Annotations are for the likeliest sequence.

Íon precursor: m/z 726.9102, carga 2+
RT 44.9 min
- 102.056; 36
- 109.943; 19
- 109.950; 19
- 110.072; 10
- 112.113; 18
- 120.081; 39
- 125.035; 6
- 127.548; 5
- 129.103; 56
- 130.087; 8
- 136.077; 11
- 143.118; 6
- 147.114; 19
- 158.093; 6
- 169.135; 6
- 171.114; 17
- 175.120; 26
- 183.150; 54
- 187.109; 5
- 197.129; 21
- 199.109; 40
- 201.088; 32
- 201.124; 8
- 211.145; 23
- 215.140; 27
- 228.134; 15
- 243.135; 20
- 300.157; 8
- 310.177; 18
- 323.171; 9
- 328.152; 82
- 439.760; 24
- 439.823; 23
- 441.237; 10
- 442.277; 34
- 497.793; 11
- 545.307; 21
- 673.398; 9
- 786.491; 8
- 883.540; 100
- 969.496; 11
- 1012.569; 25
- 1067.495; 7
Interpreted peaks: 102.056 is immonium E | 158.093 is y1-NH3 | 171.114 is a2 | 175.120 is y1 | 183.150 is internal PL-CO | 199.109 is b2 | 201.088 is internal AE | 211.145 is internal PL | 215.140 is internal EL-CO | 243.135 is internal EL | 300.157 is a3 | 328.152 is b3 | 441.237 is b4 | 442.277 is y7²⁺ | 497.793 is y8-H2O²⁺ | 545.307 is y4 | 673.398 is y5 | 786.491 is y6 | 883.540 is y7
Best match: [Formyl]-VAELEPLKEQLR (favoured, 80%)

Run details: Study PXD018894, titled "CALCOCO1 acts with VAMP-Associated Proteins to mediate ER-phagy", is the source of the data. The sample analysed here came from Homo sapiens. Sample details: strain: Flp-In T-REx HEK293; material: cell lysate; genotype: stable expression of EGFP-CALCOCO1; treatment: bait: EGFP-CALCOCO1; extract: GFP immunoprecipitate. Cleavage enzyme: trypsin. For these measurements the instrument was Q Exactive and fragmentation was done by HCD.